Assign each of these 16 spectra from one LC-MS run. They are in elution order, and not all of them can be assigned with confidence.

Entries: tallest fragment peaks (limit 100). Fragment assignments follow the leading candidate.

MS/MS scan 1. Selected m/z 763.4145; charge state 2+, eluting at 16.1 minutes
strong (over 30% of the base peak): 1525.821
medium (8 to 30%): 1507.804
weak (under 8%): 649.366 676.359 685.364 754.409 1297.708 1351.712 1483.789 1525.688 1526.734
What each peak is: y10 (1297.708); y10^2 (649.366); b11 (1351.712); b11^2 (676.359); precursor-H2O^2 (754.409); precursor (1525.821)
Candidate peptides:
  LDNKRNEVRPER (0.60)
Observed mass: 1524.814 Da

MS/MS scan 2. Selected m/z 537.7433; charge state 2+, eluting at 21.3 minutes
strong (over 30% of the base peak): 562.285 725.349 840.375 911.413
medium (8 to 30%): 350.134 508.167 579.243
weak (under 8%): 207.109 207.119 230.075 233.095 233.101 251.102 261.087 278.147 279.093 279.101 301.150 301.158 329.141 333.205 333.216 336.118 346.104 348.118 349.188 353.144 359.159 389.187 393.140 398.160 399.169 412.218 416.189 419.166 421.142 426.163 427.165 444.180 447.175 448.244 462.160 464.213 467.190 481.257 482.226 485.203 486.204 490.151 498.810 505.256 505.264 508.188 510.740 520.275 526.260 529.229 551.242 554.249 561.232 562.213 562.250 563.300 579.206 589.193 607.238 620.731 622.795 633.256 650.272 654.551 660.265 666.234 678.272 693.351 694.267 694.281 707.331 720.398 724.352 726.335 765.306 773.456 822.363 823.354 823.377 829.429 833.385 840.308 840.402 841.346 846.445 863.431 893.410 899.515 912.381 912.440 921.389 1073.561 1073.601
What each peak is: y3 +VSK (333.216); y4 +D (448.244); y5 +G (505.264); y6 +G (562.285); y7 +Y (725.349); y8 +D (840.375); y9 +A (911.413); b3 +YAD (350.134); b8 (841.346); y7-H2O (707.331); y8-H2O (822.363); y8-NH3 (823.354); y9-H2O (893.410); precursor-NH3^2 (529.229); internal GGD (230.075); internal DYG (336.118); internal GDVS (359.159); internal DYGG (393.140)
Candidate peptides:
  YADYGGDVSK (0.99)
Theoretical neutral mass: 1073.4666 Da; Precursor error: +5.1 ppm; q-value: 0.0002; Observed mass: 1073.472 Da

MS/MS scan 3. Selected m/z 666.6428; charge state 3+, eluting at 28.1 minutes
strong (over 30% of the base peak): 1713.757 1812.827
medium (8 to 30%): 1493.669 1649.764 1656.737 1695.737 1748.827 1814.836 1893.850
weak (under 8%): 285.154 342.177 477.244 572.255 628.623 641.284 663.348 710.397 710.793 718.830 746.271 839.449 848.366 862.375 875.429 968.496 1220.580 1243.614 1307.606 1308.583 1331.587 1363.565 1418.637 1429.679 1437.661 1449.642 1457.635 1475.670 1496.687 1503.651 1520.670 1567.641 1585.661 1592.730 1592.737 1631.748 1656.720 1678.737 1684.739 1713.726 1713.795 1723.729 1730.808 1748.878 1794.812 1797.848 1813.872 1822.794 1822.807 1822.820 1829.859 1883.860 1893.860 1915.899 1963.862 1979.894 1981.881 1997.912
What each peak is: y5 (710.397); y6 +E (839.449); y7 +E (968.496); y9 +HD (1220.580); y10 +S (1307.606); y11^2 +E (718.830); y12 +G (1493.669); y13 +Y (1656.737); y14 +G (1713.757); y15 +V (1812.827); y16 +A (1883.860); y16^3 (628.623); b3 +NAV (285.154); b4 +G (342.177); y10-CH4SO (1243.614); y11-H2O (1418.637); y12-CH4SO (1429.679); y12-H2O (1475.670); y13-CH4SO (1592.737); y14-CH4SO (1649.764); y14-H2O (1695.737); y14-H2O^2 (848.366); y15-CH4SO (1748.827); y15-H2O (1794.812); precursor (1997.912)
Candidate peptides:
  NAVGYGESHDEERLM(+15.99)FK (0.99)
Theoretical neutral mass: 1996.8949 Da; Precursor error: +5.8 ppm; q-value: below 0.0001; Observed mass: 1996.907 Da

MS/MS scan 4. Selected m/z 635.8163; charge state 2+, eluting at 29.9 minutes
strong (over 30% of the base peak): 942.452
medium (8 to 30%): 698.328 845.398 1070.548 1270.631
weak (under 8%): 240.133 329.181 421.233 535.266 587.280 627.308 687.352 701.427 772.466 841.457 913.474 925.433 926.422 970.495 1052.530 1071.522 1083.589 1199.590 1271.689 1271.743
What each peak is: y4 (535.266); y5 +Y (698.328); y6 +F (845.398); y7 +P (942.452); y8 +K (1070.548); y9 +E (1199.590); b3 +AEK (329.181); y7-NH3 (925.433); y8-H2O (1052.530); precursor-NH3^2 (627.308); precursor (1270.631)
Candidate peptides:
  AEKPFYC(+57.02)SLR (0.99)
Theoretical neutral mass: 1269.6176 Da; Precursor error: +0.4 ppm; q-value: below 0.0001; Observed mass: 1269.618 Da

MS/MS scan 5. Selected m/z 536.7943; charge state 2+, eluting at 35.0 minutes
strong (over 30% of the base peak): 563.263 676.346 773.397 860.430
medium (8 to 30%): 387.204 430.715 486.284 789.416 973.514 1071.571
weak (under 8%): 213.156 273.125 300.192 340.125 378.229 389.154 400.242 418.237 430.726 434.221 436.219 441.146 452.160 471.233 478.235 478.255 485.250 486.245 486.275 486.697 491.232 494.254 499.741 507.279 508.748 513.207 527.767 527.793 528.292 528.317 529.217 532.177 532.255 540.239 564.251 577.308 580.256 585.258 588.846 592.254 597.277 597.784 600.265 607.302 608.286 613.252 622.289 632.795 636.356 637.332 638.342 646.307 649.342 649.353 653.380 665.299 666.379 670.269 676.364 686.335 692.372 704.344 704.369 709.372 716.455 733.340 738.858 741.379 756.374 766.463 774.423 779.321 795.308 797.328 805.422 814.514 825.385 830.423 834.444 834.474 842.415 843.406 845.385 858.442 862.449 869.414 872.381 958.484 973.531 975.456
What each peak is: y3 +MQR (434.221); y4 +E (563.263); y5 +L (676.346); y6 +P (773.397); y6^2 (387.204); y7 +S (860.430); y7^2 (430.715); y8 +L (973.514); b2 +VL (213.156); b3 +S (300.192); y4-H2O^2 (273.125); y6-NH3 (756.374); y7-H2O (842.415); y7-NH3 (843.406); y8-H2O^2 (478.255); precursor-H2O^2 (527.793); precursor-NH3^2 (528.292)
Candidate peptides:
  VLSPLEMQR (0.99)
Theoretical neutral mass: 1071.5747 Da; Precursor error: -0.6 ppm; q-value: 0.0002; Source protein: F5/8 type C domain-containing protein (D1632_13725, A0A3M7L7B7); Protein's organism: Chryseobacterium nematophagum; Observed mass: 1071.574 Da

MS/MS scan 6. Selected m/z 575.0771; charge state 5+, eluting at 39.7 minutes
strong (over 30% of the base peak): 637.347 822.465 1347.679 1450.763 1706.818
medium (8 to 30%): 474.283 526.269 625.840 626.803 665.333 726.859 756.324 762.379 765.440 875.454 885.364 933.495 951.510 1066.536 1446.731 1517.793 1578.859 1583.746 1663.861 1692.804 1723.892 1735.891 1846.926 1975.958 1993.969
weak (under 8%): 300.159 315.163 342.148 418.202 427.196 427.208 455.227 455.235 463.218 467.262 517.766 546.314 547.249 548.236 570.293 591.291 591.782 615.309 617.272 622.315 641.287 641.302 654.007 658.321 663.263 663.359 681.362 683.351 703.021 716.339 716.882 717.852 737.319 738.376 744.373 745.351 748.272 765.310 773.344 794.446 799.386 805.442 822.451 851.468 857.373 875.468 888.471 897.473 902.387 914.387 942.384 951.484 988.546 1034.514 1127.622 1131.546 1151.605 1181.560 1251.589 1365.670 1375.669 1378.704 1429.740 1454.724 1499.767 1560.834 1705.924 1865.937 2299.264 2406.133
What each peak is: y11 (1347.679); y12 +V (1446.731); y13 +A (1517.793); y15 +AF (1735.891); y16^3 +E (622.315); y17 +E (1993.969); y17^3 (665.333); y18^3 +L (703.021); y21 +GQN (2406.133); b7 (765.310); y12-NH3 (1429.740); y13-H2O (1499.767); y16-H2O (1846.926); y17-H2O (1975.958); b7-NH3 (748.272)
Candidate peptides:
  AFC(+57.02)SGQNLEEAFAVGKEHHDQDIIR (0.90)
Theoretical neutral mass: 2870.3406 Da; Precursor error: +3.0 ppm; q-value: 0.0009; Source protein: Enoyl-CoA hydratase (D1632_04580, A0A3M7LEN0); Protein's organism: Chryseobacterium nematophagum; Observed mass: 2870.349 Da
Probably co-isolated: FKAEVYILSKEEGGR [z=3] - y4 (418.202); y5 (547.249); y7 (762.379); b7 (851.468); y8 (875.454); y9 (988.546); y10 (1151.605); y13 (1450.763); y14 (1578.859)

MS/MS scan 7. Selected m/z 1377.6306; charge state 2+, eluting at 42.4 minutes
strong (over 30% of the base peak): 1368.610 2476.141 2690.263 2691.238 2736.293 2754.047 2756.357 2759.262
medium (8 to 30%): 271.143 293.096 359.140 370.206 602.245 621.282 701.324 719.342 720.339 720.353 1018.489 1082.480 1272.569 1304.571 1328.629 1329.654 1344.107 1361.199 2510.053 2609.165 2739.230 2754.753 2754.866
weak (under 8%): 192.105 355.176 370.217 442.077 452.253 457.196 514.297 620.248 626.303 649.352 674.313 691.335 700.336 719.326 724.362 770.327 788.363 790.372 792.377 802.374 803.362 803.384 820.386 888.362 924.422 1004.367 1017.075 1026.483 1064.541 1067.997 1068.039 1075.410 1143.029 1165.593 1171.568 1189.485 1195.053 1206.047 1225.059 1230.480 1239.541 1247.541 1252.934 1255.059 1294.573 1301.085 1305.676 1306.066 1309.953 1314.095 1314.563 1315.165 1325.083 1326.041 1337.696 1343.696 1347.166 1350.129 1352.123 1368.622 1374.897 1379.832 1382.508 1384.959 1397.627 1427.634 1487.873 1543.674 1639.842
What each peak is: y6 (700.336); y8 +HS (924.422); y12 (1328.629); y19^2 (1067.997); y23 (2476.141); b7 (719.342); b8 +T (820.386); b10 +FD (1082.480); b23^2 (1255.059); b24^2 +V (1304.571); y7-NH3 (770.327); b7-H2O (701.324); b8-H2O (802.374); b8-NH3 (803.362); b12-NH3 (1294.573); precursor-H2O^2 (1368.610)
Candidate peptides:
  YDANGVVTFDTQDTGFVHSSYGM(+15.99)VK (0.90)
Theoretical neutral mass: 2753.2279 Da; Precursor error: +6.8 ppm; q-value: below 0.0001; Source protein: DUF4843 domain-containing protein (D1632_03605, A0A3M7LHJ0); Protein's organism: Chryseobacterium nematophagum; Observed mass: 2753.247 Da

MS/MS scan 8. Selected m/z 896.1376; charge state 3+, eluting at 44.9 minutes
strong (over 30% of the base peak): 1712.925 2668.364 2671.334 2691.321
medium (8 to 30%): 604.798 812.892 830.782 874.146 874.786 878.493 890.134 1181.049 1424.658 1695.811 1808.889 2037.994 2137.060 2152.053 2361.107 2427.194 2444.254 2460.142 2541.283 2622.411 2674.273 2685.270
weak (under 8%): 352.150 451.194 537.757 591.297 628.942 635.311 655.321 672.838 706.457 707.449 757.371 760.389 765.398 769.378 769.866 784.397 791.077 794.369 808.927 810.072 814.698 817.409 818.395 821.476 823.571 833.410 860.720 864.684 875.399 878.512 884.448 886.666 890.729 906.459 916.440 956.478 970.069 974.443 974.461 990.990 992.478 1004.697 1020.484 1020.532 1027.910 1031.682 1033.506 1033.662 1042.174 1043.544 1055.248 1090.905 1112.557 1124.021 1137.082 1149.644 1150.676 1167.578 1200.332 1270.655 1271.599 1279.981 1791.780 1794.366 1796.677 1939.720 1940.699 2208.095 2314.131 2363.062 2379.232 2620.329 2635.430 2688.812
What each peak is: y6 (706.457); y7 +D (821.476); y8 +G (878.493); y11 +SAL (1149.644); y16 (1712.925); y22 (2444.254); b7 (875.399); b8 +V (974.461); b10^2 +PH (604.798); b11^2 +T (655.321); b12 +D (1424.658); b13^2 +L (769.378); b14^2 +S (812.892); b15 +A (1695.811); b16 +L (1808.889); b18^2 +GD (990.990); b19 +G (2037.994); b21 +IY (2314.131); b22 +L (2427.194); b23^2 +L (1270.655); b8-H2O (956.478); precursor-H2O^3 (890.134); internal PHTD (451.194)
Candidate peptides:
  NKNENM(+15.99)KVPHTDLSALGDGIYLLK (0.99)
Theoretical neutral mass: 2685.3796 Da; Precursor error: +4.2 ppm; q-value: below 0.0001; Observed mass: 2685.391 Da

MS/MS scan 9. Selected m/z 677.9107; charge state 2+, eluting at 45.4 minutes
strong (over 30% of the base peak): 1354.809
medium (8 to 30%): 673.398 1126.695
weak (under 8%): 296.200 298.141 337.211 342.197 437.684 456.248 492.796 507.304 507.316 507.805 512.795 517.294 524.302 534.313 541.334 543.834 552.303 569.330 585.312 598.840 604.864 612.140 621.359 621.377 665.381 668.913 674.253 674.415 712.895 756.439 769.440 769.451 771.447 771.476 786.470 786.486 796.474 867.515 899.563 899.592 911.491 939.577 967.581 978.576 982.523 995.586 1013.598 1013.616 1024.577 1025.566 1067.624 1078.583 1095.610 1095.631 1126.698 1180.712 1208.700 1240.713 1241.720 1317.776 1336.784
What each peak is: y4 (517.294); y5 +R (673.398); y6 +I (786.486); y7 +L (899.563); y8 +N (1013.616); y8^2 (507.304); y9 +L (1126.695); y10 +D (1241.720); y10^2 (621.359); b3 +LDL (342.197); b4 +N (456.248); b5 +L (569.330); b9 (1095.610); b10 +L (1208.700); b10^2 (604.864); y6-NH3 (769.451); y8-H2O (995.586); b5-NH3 (552.303); b6-NH3 (665.381); b9-NH3 (1078.583); a5 (541.334); a9 (1067.624); a10 (1180.712); precursor-H2O^2 (668.913); precursor (1354.809); y8^2 M+1 (507.805)
Candidate peptides:
  LDLNLIREQLK (0.99)
Theoretical neutral mass: 1353.7980 Da; Precursor error: +6.5 ppm; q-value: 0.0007; Observed mass: 1353.807 Da

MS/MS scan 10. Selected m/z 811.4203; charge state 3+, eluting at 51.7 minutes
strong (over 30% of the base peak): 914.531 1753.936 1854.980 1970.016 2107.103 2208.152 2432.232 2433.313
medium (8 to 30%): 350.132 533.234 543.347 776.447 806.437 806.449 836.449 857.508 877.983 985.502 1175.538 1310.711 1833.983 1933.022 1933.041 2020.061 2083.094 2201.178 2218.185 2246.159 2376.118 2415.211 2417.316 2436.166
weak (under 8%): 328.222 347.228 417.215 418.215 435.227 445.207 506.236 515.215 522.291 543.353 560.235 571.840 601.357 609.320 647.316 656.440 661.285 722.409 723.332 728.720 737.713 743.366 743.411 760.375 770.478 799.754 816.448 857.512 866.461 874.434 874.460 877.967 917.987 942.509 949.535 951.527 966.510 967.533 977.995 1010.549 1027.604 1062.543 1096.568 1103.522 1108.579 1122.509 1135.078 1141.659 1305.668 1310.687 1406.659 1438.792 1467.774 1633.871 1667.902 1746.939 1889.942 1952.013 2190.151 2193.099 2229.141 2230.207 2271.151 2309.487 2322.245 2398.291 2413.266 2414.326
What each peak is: y11 (1310.711); y12 +K (1438.792); y13^2 +L (776.447); y15 +SD (1753.936); y16 +T (1854.980); y17 +D (1970.016); y17^2 (985.502); y18 +I (2083.094); y19 +Y (2246.159); b3 +EGY (350.132); b10 (1122.509); y17-H2O (1952.013); y19-NH3 (2229.141); b4-H2O (445.207); b5-H2O (560.235); b6-H2O (661.285); precursor (2432.232)
Candidate peptides:
  EGYIDTSDLKPGNYYLEITLK (0.90)
Theoretical neutral mass: 2431.2159 Da; Precursor error: +9.5 ppm; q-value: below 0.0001; Source protein: T9SS C-terminal target domain-containing protein (D1632_17135, A0A3M7L7G4); Protein's organism: Chryseobacterium nematophagum; Observed mass: 2431.239 Da
Probably co-isolated: LITSSVSLKGNQQEINLSFVEK [z=3] - b3 (328.222); y4 (522.291); b6 (601.357); y5 (609.320); y6 (722.409); y7 (836.449); y8 (949.535); y15 (1746.939); y17 (1933.041); y18 (2020.061); y19 (2107.103); y20 (2208.152)

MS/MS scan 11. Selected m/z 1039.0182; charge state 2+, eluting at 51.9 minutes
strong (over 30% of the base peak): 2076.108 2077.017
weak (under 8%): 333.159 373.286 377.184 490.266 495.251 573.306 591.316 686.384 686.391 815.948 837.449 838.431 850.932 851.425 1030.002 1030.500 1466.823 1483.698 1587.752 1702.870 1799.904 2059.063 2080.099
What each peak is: y4 (495.251); y7 +KDV (837.449); y13 (1587.752); y14^2 +I (850.932); y15 +V (1799.904); b4 (377.184); b5 +I (490.266); b6 +T (591.316); b13 (1483.698); b6-H2O (573.306); b7-H2O (686.384); precursor-H2O^2 (1030.002); precursor-NH3^2 (1030.500); precursor (2077.017)
Candidate peptides:
  GGYVITIEDYEKDVFNSK (0.90)
Theoretical neutral mass: 2076.0052 Da; Precursor error: +8.0 ppm; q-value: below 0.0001; Observed mass: 2076.022 Da

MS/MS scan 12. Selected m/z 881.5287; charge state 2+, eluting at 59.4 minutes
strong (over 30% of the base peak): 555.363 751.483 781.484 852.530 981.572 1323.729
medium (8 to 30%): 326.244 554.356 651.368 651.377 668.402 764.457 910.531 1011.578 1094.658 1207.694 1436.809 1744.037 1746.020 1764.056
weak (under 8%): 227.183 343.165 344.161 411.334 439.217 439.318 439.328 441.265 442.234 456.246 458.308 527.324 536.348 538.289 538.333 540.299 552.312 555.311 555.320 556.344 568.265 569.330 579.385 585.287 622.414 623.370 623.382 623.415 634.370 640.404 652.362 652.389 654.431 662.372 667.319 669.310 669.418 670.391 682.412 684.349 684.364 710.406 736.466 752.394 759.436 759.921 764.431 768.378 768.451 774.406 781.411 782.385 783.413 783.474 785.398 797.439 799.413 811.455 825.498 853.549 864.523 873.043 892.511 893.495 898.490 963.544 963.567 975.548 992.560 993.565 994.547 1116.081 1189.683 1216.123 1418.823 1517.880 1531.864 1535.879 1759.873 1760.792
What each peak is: y4 (458.308); y5 +P (555.363); y6 +V (654.431); y7 +P (751.483); y8 +T (852.530); y9 +E (981.572); y10 +I (1094.658); y12 +DN (1323.729); y12^2 (662.372); y13 +I (1436.809); y14 +V (1535.879); y14^2 (768.451); b3 +LLV (326.244); b4 +I (439.328); b5 +D (554.356); b6 +N (668.402); b7 +I (781.484); b8 +E (910.531); b9 +T (1011.578); b11 +PV (1207.694); y5-NH3 (538.333); y9-H2O (963.567); y14-H2O (1517.880); y14-H2O^2 (759.436); b5-H2O (536.348); b6-NH3 (651.368); b7-NH3 (764.457); b8-H2O (892.511); b8-NH3 (893.495); b9-H2O (993.565); b9-NH3 (994.547); b11-H2O (1189.683); a4 (411.334); a6 (640.404); internal VIDN (442.234); internal IDNI (456.246)
Candidate peptides:
  LLVIDNIETPVPGLIR (0.99)
Theoretical neutral mass: 1761.0400 Da; Precursor error: +1.6 ppm; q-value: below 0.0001; Observed mass: 1761.043 Da

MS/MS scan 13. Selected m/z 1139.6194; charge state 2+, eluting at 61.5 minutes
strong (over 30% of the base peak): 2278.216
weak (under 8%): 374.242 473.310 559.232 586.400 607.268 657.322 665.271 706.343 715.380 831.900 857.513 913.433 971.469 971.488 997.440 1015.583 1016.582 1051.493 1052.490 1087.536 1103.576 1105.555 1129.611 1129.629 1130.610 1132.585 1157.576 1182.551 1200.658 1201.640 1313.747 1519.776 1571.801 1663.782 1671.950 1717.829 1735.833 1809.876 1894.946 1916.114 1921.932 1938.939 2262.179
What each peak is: y14 (1671.950); b5 (607.268); b6 +V (706.343); b8 +QH (971.469); precursor-H2O^2 (1130.610); precursor (2278.216)
Candidate peptides:
  NSYEIVQHETFAPILYLIK (0.60)
Observed mass: 2277.224 Da
Probably co-isolated: VFSQTGLTNGVAVNNC(+57.02)YLYLANGTDGVIVLNK [z=3] - y3 (374.242); y4 (473.310); y8 (857.513); y10 (1015.583); y11 (1129.629); y12 (1200.658); y13 (1313.747); b18 (1938.939)

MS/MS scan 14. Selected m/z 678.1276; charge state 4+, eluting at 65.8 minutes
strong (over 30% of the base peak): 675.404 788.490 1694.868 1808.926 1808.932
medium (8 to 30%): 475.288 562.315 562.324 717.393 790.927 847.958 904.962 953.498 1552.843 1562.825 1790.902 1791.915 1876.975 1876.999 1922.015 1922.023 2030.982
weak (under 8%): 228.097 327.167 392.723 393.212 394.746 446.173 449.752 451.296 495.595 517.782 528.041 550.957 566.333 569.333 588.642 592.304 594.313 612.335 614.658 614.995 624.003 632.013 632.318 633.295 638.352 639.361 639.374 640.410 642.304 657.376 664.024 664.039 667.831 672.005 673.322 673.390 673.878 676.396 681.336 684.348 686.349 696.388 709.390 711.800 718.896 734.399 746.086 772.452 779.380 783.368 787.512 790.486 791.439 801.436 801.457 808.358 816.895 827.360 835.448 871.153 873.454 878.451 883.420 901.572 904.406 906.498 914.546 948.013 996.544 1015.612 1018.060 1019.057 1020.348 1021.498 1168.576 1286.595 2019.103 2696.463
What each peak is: y4 (475.288); y5 +S (562.315); y6 +I (675.404); y7 +I (788.490); y7^2 (394.746); y8 +I (901.572); y8^2 (451.296); y9 +N (1015.612); y14 (1562.825); b6 (640.410); b10^2 (517.782); b12^2 +IQ (638.352); b13^2 +A (673.878); b14^2 +S (717.393); b15^2 +F (790.927); b16 +N (1694.868); b16^2 (847.958); b17 +N (1808.926); b17^2 (904.962); b18 +I (1922.015); b19^2 +I (1018.060); y12-H2O^2 (673.390); y13-NH3^2 (709.390); b17-H2O (1790.902); b17-NH3 (1791.915)
Candidate peptides:
  VKVEAIGEAHIQASFNNIIISLTNK (0.99)
Theoretical neutral mass: 2708.4861 Da; Precursor error: -1.8 ppm; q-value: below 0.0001; Source protein: Small ribosomal subunit protein uS11 (rpsK, A0A3M7LEJ6); Protein's organism: Chryseobacterium nematophagum; Observed mass: 2708.481 Da

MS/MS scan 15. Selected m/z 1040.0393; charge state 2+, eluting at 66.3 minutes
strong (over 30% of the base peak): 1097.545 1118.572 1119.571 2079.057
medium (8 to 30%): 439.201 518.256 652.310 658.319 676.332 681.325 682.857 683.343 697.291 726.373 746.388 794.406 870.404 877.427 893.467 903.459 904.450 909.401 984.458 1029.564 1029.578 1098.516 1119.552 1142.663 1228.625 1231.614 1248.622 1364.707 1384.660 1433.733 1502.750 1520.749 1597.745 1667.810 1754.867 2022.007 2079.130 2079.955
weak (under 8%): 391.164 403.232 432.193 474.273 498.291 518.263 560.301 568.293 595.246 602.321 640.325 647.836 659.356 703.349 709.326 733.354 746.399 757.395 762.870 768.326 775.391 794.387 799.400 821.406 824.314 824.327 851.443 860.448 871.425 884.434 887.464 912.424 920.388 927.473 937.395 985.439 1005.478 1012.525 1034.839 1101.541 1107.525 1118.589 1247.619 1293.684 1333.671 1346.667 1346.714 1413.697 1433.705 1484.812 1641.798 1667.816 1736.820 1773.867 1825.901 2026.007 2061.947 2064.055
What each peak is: y4 (474.273); y7 +GNT (746.388); y10 +GLI (1029.578); y11 +L (1142.663); y14 +DNI (1484.812); b4 (432.193); b5 +Y (595.246); b7 +DN (824.327); b8 +I (937.395); b10 +LG (1107.525); b12 +LI (1333.671); b8-NH3 (920.388); precursor (2079.057)
Candidate peptides:
  MSNVYDNILGLIGNTPMVK (0.90)
Theoretical neutral mass: 2078.0540 Da; Precursor error: +4.8 ppm; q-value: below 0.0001; Observed mass: 2078.064 Da
Probably co-isolated: AGFYGGVFANIPVASSFSVQPEVLYNGAGAK [z=3] - y5 (403.232); b4 (439.201); b7 (652.310); b10 (984.458); b11 (1097.545); y11 (1118.589); b14 (1364.707)

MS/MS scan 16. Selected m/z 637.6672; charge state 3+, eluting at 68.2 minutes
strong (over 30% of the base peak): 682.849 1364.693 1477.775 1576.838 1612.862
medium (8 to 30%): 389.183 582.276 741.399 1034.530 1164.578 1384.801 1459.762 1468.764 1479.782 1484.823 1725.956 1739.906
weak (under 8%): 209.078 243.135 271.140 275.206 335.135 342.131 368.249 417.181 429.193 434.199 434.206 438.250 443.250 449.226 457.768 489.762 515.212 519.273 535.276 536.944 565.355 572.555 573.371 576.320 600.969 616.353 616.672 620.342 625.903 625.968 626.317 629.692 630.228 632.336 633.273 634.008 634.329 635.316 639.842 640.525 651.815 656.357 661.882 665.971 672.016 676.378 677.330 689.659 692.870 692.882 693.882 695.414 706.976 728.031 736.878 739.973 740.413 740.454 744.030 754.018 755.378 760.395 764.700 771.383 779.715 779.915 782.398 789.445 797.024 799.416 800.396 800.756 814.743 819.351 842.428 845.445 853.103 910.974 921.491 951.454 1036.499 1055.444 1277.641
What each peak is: y2 +KK (275.206); y10 (1164.578); y11 +I (1277.641); y12 +S (1364.693); y12^2 (682.849); y13 +I (1477.775); y14 +V (1576.838); y15 +Y (1739.906); b3 +GNY (335.135); b4 +V (434.206); b6 +IS (634.329); y13-H2O (1459.762); y14-H2O^2 (779.915); b4-NH3 (417.181); internal IE (243.135); internal ISIE (443.250)
Candidate peptides:
  GNYVISIETENETVSKK (0.90)
Theoretical neutral mass: 1909.9633 Da; Precursor error: +8.6 ppm; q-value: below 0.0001; Source protein: T9SS C-terminal target domain-containing protein (D1632_13610, A0A3M7L9H3); Protein's organism: Chryseobacterium nematophagum; Observed mass: 1909.980 Da

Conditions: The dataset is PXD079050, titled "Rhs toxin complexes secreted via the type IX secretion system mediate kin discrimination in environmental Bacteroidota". The biological source of the sample is Chryseobacterium nematophagum. The sample: material: culture supernatant (secreted proteins); genotype: wild type; time: overnight culture; extract: TCA precipitation. Digestion: trypsin. Measurements were performed with timsTOF HT as the instrument.